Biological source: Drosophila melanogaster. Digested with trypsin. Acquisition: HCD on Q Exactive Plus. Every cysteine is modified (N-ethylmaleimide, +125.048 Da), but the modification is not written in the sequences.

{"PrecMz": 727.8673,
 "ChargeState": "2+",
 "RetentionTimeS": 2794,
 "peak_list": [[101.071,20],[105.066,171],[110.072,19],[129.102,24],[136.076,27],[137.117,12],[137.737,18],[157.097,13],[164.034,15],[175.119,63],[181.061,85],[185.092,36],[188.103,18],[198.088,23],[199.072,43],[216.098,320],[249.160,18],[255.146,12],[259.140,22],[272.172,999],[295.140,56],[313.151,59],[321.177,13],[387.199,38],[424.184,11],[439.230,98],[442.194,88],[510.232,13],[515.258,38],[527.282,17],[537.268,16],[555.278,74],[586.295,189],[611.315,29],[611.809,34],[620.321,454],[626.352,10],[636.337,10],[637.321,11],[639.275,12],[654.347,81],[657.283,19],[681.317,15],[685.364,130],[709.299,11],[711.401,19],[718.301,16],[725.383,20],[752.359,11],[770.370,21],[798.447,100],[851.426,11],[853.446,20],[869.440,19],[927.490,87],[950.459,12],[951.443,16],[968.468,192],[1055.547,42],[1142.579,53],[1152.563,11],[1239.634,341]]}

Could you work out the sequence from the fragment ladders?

Precursor m/z 727.8673, charge 2+, neutral mass 1453.720 Da.

The y ladder begins at 19.018 (water plus a proton) and is read from the C-terminus:
y1 175.119: +156.101 = R
y2 272.172: +97.053 = P
y3 387.199: +115.027 = D
y4 515.258: +128.059 = Q
y5 586.295: +71.037 = A
y6 685.364: +99.069 = V
y7 798.447: +113.083 = L/I
y8 927.490: +129.043 = E
y9 1055.547: +128.057 = Q
y10 1142.579: +87.032 = S
y11 1239.634: +97.055 = P
MH+ - last y ion: 215.09 = a gap that may be N + T, or Q + S (this step gives no order)

b ladder as read from the N-terminus, with a proton (1.007) as the base:
b2 216.098: +215.091 = a gap that may be N + T, or Q + S (this step gives no order)
b3 313.151: +97.053 = P
b? 657.283: +344.132 = a gap of unknown composition
b? 770.370: +113.087 = L/I
b? 869.440: +99.070 = V

Together the steps give [215.091 Da]PSQELVAQDPR, with each open stretch written as its mass. Each L may be isoleucine.

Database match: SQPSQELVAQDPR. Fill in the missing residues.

- SQ: calculated 215.091, observed 215.091
Calculated mass 1453.716 Da; observed 1453.720 Da.

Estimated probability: 0.99
Explained peaks: y1 175.119, y2 272.172, y3 387.199, y4 515.258, y5 586.295, y6 685.364, y7 798.447, y8 927.490, y9 1055.547, y10 1142.579, y11 1239.634, y11++ 620.321, b2 216.098, b3 313.151, b6 657.283, b7 770.370, b8 869.440, y2-NH3 255.146, y11-H2O++ 611.315, y11-NH3++ 611.809, b2-H2O 198.088, b2-NH3 199.072, b3-H2O 295.140, b5-H2O 510.232, b6-H2O 639.275, b7-H2O 752.359, b8-H2O 851.426, a2 188.103, int(PS-CO) 157.097, int(PS) 185.092, int(PSQE) 442.194, int(PSQEL) 555.278, int(PSQELV) 654.347, imm. Q 101.071